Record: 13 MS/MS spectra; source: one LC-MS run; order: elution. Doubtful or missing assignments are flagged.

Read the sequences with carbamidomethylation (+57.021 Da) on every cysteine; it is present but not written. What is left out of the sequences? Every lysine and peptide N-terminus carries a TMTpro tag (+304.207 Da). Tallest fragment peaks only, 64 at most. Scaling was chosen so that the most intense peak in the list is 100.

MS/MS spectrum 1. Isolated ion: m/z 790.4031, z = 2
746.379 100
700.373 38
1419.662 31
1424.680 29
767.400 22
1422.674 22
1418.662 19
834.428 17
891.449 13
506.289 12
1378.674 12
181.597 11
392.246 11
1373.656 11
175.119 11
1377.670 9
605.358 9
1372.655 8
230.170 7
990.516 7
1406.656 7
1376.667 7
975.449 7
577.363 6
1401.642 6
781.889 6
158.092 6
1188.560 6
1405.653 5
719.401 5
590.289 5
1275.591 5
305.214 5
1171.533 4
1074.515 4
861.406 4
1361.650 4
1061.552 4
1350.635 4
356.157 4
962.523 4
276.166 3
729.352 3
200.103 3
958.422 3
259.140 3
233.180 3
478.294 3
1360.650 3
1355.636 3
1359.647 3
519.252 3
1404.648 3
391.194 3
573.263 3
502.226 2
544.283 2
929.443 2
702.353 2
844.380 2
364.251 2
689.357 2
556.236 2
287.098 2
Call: SNVNDGVAQS[+27.9949]TR 90%
Modified residues: formylation on S10; Precursor error: -0.4 ppm; Share of listed intensity explained: 50%; Protein: Triosephosphate isomerase (Tpi1, P17751); Protein's organism: Mus musculus
Interpreted peaks:
y1: 175.12
y2: 276.17
y3: 391.19
y4: 519.25
y5: 590.29
y6: 689.36
y7: 746.38
y8: 861.41
y9: 975.45
y10: 1074.52
y11: 1188.56
b1: 392.25
b2: 506.29
b3: 605.36
b4: 719.40
b5: 834.43
b6: 891.45
b7: 990.52
b8: 1061.55
y1-NH3: 158.09
y2-NH3: 259.14
y4-NH3: 502.23
y5-NH3: 573.26
y7-NH3: 729.35
y8-NH3: 844.38
y9-NH3: 958.42
y11-NH3: 1171.53
a1: 364.25
a2: 478.29
a3: 577.36
a7: 962.52
precursor-NH3^2: 781.89
int AQ: 200.10
int NDG: 287.10
tag ion: 305.21

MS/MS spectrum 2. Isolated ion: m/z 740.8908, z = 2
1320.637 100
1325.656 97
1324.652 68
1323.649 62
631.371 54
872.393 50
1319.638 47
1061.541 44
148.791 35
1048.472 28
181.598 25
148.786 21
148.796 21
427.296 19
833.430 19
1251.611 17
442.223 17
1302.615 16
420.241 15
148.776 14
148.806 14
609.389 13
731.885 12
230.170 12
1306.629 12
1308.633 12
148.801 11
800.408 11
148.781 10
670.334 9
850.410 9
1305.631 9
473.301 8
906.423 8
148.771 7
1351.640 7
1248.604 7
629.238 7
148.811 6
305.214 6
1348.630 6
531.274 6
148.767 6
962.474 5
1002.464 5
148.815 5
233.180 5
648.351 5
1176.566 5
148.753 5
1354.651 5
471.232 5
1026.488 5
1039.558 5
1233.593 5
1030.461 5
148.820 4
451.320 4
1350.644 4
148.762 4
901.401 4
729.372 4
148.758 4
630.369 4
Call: DVESDSAK, carrying a sodium ion in place of a proton (+21.982 Da) at an undetermined site 90%
Protein: Protein disulfide-isomerase (P4hb, P09103); Protein's organism: Mus musculus
Interpreted peaks:
y1: 451.32
y3: 609.39
y5: 833.43
y6: 962.47
y7: 1061.54
y7^2: 531.27
b1: 420.24
b3: 648.35
b5: 872.39
b7: 1030.46
y4-NH3: 729.37
a7: 1002.46
precursor-H2O^2: 731.89
tag ion: 305.21

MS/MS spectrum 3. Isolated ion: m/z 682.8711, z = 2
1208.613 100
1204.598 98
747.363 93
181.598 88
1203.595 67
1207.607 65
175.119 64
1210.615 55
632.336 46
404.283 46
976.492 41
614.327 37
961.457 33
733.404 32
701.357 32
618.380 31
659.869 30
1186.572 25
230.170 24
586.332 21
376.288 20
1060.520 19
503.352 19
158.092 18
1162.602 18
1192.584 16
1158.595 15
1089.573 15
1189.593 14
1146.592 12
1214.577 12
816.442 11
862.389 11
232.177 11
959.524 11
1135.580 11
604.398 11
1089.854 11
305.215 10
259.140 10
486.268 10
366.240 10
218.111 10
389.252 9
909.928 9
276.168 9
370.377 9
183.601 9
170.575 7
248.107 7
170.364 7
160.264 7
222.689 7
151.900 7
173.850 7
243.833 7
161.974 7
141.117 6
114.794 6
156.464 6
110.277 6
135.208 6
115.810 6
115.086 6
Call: VVDDT[+27.9949]NITR 90%
Modified residues: formylation on T5; Precursor error: +0.6 ppm; Share of listed intensity explained: 37%; Protein: Keratin, type I cytoskeletal 18 (Krt18, P05784); Protein's organism: Mus musculus
Interpreted peaks:
y1: 175.12
y2: 276.17
y3: 389.25
y5: 632.34
y6: 747.36
y7: 862.39
y8: 961.46
b1: 404.28
b2: 503.35
b3: 618.38
b4: 733.40
b6: 976.49
b7: 1089.57
y1-NH3: 158.09
y2-NH3: 259.14
y4-NH3: 486.27
y5-H2O: 614.33
a1: 376.29
tag ion: 305.22

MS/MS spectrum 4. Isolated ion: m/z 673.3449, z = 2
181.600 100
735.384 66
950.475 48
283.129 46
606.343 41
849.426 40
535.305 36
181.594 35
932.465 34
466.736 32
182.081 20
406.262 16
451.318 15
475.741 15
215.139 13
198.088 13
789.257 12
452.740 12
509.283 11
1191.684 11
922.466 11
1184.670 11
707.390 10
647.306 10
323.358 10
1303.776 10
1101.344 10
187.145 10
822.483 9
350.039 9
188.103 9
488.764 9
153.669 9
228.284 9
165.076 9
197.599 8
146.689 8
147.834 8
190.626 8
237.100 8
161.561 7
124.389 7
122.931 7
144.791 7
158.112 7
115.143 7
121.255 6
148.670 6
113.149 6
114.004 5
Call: TEAENTITY 99%
Modified residues: only the fixed ones; Precursor error: +1.4 ppm; Share of listed intensity explained: 41%
Interpreted peaks:
y1: 182.08
y2: 283.13
b1: 406.26
b2: 535.31
b3: 606.34
b4: 735.38
b5: 849.43
b6: 950.48
b6-H2O: 932.47
a4: 707.39

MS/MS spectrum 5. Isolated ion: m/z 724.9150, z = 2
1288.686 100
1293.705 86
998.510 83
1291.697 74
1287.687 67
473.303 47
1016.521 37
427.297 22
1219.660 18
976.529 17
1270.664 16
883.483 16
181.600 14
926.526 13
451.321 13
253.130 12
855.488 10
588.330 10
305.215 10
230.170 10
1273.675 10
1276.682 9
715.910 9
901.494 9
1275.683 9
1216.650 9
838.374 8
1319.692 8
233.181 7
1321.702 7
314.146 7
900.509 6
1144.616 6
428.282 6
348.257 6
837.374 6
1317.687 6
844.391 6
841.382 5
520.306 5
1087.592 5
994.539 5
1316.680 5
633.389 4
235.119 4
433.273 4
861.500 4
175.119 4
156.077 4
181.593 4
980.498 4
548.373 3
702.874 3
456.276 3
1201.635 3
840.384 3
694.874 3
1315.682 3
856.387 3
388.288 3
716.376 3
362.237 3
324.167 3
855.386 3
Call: GASIVEDK plus a sodium ion in place of a proton (+21.982 Da), site not determined 90%
Protein: Glutamate dehydrogenase 1, mitochondrial (Glud1, P26443); Protein's organism: Mus musculus
Interpreted peaks:
y1: 451.32
y2: 588.33
y7: 1087.59
b1: 362.24
b2: 433.27
b3: 520.31
b4: 633.39
b6: 861.50
b7: 998.51
b7-H2O: 980.50
precursor-H2O^2: 715.91
tag ion: 305.22

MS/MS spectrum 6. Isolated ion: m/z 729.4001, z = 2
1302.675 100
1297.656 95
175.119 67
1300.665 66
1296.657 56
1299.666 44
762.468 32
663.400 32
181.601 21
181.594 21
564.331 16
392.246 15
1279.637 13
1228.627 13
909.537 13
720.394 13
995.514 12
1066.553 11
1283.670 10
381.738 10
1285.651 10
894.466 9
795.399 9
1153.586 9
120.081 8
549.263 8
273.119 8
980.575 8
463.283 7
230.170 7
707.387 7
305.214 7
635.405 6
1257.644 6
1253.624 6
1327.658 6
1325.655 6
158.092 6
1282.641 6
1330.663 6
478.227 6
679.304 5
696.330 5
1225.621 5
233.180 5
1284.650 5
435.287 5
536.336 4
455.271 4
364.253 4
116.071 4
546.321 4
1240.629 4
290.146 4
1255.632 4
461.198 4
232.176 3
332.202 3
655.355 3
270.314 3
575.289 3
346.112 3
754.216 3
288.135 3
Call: SATVVFASTDR 99%
Modified residues: only the fixed ones; Precursor error: +0.7 ppm; Share of listed intensity explained: 37%; Protein: Short-chain specific acyl-CoA dehydrogenase, mitochondrial (Acads, Q07417); Protein's organism: Mus musculus
Interpreted peaks:
y1: 175.12
y2: 290.15
y4: 478.23
y5: 549.26
y6: 696.33
y7: 795.40
y8: 894.47
y9: 995.51
y10: 1066.55
b1: 392.25
b2: 463.28
b3: 564.33
b4: 663.40
b5: 762.47
b6: 909.54
b7: 980.58
b10: 1283.67
y1-NH3: 158.09
y2-NH3: 273.12
y4-NH3: 461.20
y6-NH3: 679.30
b3-H2O: 546.32
a1: 364.25
a2: 435.29
a3: 536.34
a4: 635.41
precursor-H2O^2: 720.39
Imm-F: 120.08
tag ion: 305.21

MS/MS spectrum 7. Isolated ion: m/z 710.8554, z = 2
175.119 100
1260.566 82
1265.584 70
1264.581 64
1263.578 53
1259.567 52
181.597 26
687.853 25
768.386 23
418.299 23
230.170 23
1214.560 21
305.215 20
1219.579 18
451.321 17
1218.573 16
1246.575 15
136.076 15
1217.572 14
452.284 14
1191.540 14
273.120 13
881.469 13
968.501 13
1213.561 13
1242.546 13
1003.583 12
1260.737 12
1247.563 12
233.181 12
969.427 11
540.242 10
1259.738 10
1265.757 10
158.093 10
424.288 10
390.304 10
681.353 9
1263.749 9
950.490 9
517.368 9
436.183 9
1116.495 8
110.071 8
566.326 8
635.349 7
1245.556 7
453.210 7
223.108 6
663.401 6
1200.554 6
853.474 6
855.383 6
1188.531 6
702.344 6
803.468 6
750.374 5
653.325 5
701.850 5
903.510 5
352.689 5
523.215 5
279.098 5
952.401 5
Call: FNS[+27.9949]SISYDR 90%
Modified residues: formylation on S3; Precursor error: +0.5 ppm; Share of listed intensity explained: 32%; Protein: Argininosuccinate lyase (Asl, Q91YI0); Protein's organism: Mus musculus
Interpreted peaks:
y1: 175.12
y3: 453.21
y4: 540.24
y5: 653.33
y7: 855.38
y8: 969.43
b1: 452.28
b2: 566.33
b3: 681.35
b4: 768.39
b5: 881.47
b6: 968.50
y1-NH3: 158.09
y2-NH3: 273.12
y3-NH3: 436.18
y4-NH3: 523.22
y8-NH3: 952.40
b4-H2O: 750.37
b6-H2O: 950.49
a1: 424.29
a5: 853.47
precursor-H2O^2: 701.85
precursor-NH3^2: 702.34
Imm-Y: 136.08
tag ion: 305.22

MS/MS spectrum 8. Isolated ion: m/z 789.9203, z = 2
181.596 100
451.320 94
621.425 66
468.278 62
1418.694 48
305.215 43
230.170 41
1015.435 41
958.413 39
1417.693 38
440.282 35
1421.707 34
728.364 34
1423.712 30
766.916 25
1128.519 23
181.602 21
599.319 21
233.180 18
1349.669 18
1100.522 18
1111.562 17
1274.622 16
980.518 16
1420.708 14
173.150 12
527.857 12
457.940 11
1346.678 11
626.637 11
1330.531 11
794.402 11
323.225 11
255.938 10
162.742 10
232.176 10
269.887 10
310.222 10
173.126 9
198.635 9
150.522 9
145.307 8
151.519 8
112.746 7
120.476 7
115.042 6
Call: YMES[+27.9949]DGIK 90%
Modified residues: formylation on S4; Precursor error: +0.3 ppm; Share of listed intensity explained: 46%; Protein: Carbamoyl-phosphate synthase [ammonia], mitochondrial (Cps1, Q8C196); Protein's organism: Mus musculus
Interpreted peaks:
y1: 451.32
y3: 621.43
y6: 980.52
y7: 1111.56
b1: 468.28
b2: 599.32
b3: 728.36
b5: 958.41
b6: 1015.44
b7: 1128.52
a1: 440.28
a7: 1100.52
tag ion: 305.22

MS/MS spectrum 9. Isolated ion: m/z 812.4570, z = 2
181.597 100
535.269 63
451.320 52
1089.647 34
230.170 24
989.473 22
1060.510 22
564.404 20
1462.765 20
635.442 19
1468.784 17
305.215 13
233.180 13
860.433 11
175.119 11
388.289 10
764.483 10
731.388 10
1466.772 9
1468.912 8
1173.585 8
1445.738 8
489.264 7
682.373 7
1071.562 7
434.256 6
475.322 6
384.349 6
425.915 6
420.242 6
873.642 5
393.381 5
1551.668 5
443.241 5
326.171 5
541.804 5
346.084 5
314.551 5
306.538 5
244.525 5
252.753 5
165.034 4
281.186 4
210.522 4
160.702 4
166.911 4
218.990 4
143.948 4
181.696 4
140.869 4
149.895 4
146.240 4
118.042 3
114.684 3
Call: S[+27.9949]DPVEEAIK 90%
Modified residues: formylation on S1; Precursor error: -1.1 ppm; Share of listed intensity explained: 44%; Protein: Peroxisomal bifunctional enzyme (Ehhadh, Q9DBM2); Protein's organism: Mus musculus
Interpreted peaks:
y1: 451.32
y2: 564.40
y3: 635.44
y4: 764.48
y7: 1089.65
b1: 420.24
b2: 535.27
b4: 731.39
b5: 860.43
b6: 989.47
b7: 1060.51
int PVE: 326.17
tag ion: 305.22

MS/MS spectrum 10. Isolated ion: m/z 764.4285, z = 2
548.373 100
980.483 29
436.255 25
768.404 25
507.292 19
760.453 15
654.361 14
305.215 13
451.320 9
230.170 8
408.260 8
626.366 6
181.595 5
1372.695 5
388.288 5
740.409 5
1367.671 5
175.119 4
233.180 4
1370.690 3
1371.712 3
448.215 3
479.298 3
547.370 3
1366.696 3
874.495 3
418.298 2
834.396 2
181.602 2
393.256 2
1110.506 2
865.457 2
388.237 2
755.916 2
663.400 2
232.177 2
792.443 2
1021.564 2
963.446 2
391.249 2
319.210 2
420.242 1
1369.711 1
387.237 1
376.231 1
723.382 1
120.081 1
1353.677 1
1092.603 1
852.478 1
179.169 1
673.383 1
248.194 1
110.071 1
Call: MAFNPDPK 99%
Modified residues: only the fixed ones; Precursor error: +0.8 ppm; Share of listed intensity explained: 77%; Protein: Carnitine O-palmitoyltransferase 2, mitochondrial (Cpt2, P52825); Protein's organism: Mus musculus
Interpreted peaks:
y1: 451.32
y2: 548.37
y3: 663.40
y4: 760.45
y5: 874.50
y6: 1021.56
y7: 1092.60
b1: 436.26
b2: 507.29
b3: 654.36
b4: 768.40
b5: 865.46
b6: 980.48
a1: 408.26
a2: 479.30
a3: 626.37
a4: 740.41
precursor-NH3^2: 755.92
Imm-F: 120.08
tag ion: 305.22

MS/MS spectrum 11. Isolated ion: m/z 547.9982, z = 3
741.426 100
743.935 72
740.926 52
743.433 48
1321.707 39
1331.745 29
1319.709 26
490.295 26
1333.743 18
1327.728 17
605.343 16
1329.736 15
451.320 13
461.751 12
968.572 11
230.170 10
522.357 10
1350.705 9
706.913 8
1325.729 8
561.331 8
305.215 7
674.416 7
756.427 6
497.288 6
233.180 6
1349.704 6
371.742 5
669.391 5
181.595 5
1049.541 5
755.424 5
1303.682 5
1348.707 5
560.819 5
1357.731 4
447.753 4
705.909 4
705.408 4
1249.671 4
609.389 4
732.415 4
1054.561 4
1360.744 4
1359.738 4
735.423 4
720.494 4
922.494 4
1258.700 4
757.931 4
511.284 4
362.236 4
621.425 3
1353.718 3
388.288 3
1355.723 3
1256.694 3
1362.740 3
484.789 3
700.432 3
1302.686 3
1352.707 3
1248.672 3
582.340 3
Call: GQALPEVVAK with a sodium ion in place of a proton (+21.982 Da); the site is not settled 40%
Interpreted peaks:
y1: 451.32
y2: 522.36
y3: 621.43
y4: 720.49
y6: 968.57
y6^2: 484.79
b1: 362.24
b2: 490.30
b3: 561.33
b4: 674.42
b6: 922.49
tag ion: 305.22

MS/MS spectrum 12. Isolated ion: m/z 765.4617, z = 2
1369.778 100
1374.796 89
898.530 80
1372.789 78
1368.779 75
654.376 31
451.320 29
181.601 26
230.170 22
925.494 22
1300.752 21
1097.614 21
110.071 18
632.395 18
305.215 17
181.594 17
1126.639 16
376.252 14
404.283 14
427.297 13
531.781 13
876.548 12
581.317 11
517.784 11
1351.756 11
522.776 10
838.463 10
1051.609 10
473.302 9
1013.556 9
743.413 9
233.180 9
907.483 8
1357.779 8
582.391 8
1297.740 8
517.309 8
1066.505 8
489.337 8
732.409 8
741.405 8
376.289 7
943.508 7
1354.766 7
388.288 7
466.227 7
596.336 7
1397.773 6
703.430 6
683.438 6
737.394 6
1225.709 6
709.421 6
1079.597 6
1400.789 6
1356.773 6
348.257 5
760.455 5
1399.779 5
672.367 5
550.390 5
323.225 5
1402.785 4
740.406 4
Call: VLDSGAPIK, carrying a sodium ion in place of a proton (+21.982 Da) at an undetermined site 40%
Interpreted peaks:
y1: 451.32
y6: 876.55
y7: 1013.56
y8: 1126.64
b1: 404.28
b3: 654.38
b4: 741.41
b8: 1079.60
a1: 376.29
a8: 1051.61
tag ion: 305.22

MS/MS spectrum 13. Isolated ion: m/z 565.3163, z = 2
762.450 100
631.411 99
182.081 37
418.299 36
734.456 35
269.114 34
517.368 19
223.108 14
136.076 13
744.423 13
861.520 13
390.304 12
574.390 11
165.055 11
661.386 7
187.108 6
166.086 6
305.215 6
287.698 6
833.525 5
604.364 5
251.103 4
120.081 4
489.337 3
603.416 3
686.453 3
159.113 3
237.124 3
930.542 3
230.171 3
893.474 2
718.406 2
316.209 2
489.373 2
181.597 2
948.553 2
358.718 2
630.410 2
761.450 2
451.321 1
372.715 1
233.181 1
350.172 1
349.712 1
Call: LVGGMVSY 99%
Modified residues: only the fixed ones; Precursor error: +0.6 ppm; Share of listed intensity explained: 82%
Interpreted peaks:
y1: 182.08
y2: 269.11
b1: 418.30
b2: 517.37
b3: 574.39
b4: 631.41
b5: 762.45
b6: 861.52
b7: 948.55
y2-H2O: 251.10
y3-H2O: 350.17
b7-H2O: 930.54
a1: 390.30
a2: 489.37
a4: 603.42
a5: 734.46
a6: 833.53
int VS-CO: 159.11
int VS: 187.11
Imm-Y: 136.08
tag ion: 305.22

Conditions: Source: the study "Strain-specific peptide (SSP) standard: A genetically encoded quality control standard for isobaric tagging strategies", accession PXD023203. The sample was sourced from Mus musculus. Recorded for this sample: material: liver; mixed channels: liver from 8 mouse strains (129S1/SvImJ, A/J, C57BL/6J, CAST/EiJ, NOD/ShiLtJ, NZO/HlLtJ, PWK/PhJ, WSB/EiJ). Enzymatic digestion was performed using trypsin. The peptide ions were fragmented by HCD; the mass spectrometer was Orbitrap Eclipse.